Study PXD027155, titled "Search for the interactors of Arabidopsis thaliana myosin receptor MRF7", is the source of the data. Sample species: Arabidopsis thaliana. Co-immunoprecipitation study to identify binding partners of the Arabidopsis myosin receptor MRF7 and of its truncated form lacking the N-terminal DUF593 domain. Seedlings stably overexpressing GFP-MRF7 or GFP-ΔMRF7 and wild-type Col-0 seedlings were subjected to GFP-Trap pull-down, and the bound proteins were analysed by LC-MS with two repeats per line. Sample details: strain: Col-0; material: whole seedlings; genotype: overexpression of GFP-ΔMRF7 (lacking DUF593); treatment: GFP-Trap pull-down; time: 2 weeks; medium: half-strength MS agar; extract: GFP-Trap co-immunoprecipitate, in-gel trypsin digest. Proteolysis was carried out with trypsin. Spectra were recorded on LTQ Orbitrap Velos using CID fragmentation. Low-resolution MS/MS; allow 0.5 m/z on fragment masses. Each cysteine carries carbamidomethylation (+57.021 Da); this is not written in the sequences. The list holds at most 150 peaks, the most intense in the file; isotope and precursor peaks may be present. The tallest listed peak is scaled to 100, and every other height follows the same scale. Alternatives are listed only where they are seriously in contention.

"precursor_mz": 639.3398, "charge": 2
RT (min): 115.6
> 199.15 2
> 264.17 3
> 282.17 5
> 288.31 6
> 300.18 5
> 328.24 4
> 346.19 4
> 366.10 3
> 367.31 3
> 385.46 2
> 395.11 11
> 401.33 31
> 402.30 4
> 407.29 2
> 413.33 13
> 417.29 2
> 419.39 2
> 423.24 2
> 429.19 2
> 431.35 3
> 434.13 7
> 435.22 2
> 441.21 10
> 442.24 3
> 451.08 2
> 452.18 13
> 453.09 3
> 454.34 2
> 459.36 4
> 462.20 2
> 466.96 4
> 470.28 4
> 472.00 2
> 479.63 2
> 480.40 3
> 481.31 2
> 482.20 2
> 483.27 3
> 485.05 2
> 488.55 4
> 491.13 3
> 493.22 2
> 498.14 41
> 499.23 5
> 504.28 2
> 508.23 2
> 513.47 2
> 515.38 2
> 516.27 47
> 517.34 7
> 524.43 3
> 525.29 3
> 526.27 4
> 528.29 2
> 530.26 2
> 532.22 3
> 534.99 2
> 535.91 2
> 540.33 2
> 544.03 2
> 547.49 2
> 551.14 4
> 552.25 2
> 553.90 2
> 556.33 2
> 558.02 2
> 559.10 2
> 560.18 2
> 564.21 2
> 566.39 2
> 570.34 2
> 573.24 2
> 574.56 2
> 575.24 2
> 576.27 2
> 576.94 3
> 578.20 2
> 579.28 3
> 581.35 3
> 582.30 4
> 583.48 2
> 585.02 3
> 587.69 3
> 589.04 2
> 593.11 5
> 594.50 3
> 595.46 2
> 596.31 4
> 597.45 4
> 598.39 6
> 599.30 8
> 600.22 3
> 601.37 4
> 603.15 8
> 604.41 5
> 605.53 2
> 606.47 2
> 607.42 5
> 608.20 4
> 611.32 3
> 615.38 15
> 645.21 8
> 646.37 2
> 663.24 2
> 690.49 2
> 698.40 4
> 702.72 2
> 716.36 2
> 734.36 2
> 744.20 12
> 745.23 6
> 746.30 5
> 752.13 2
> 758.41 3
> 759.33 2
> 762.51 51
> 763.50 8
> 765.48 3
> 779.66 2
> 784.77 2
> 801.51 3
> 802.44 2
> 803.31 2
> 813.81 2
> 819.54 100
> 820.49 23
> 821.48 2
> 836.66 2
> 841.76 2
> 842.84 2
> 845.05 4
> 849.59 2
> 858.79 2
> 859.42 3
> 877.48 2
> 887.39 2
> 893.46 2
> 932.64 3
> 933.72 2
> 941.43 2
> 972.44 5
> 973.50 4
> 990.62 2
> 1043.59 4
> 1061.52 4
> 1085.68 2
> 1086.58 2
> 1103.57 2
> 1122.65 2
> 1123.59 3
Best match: ES[Formyl]TLGFVDLLR (uncertain); alternatively EST[Formyl]LGFVDLLR (outside chance)
Protein's organism: Arabidopsis thaliana | Precursor neutral mass: 1276.665 Da
Ions assigned under the best match: 288.31 (y_2), 328.24 (b_3-H2O), 346.19 (b_3), 401.33 (y_3), 402.30 (y_3 M+1), 431.35 (a_4), 441.21 (b_4-H2O), 442.24 (b_4-H2O M+1), 516.27 (b_5 or y_4), 597.45 (y_5-H2O), 598.39 (y_5-NH3), 615.38 (y_5), 645.21 (b_6-H2O), 646.37 (b_6-H2O M+1), 762.51 (y_6), 763.50 (y_6 M+1), 801.51 (y_7-H2O), 819.54 (y_7), 820.49 (y_7 M+1), 859.42 (b_8-H2O), 932.64 (y_8), 933.72 (y_8 M+1), 1103.57 (b_10)